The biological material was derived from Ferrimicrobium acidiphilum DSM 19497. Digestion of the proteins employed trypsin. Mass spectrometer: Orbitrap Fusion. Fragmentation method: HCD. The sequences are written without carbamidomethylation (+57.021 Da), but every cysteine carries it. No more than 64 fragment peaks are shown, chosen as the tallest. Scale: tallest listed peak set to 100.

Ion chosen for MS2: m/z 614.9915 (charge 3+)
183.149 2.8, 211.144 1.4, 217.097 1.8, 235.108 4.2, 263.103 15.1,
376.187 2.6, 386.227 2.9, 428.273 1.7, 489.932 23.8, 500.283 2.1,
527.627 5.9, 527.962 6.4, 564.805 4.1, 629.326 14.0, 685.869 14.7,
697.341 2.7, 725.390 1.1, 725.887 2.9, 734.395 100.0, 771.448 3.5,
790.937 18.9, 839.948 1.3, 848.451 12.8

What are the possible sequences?
FDLPIEELDLTERPR
Conf.: confident, 99%

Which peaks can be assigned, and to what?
{"y3": 428.273, "y6": 771.448, "y6++": 386.227, "y8++": 500.283, "y9++": 564.805, "y10++": 629.326, "y11++": 685.869, "y12++": 734.395, "y12+++": 489.932, "y13++": 790.937, "y13+++": 527.627, "y14++": 848.451, "b2": 263.103, "b3": 376.187, "y12-H2O++": 725.390, "y12-NH3++": 725.887, "a2": 235.108, "int. LP-CO": 183.149, "int. LP": 211.144, "int. PIEELD": 697.341, "y13+++ iso1": 527.962}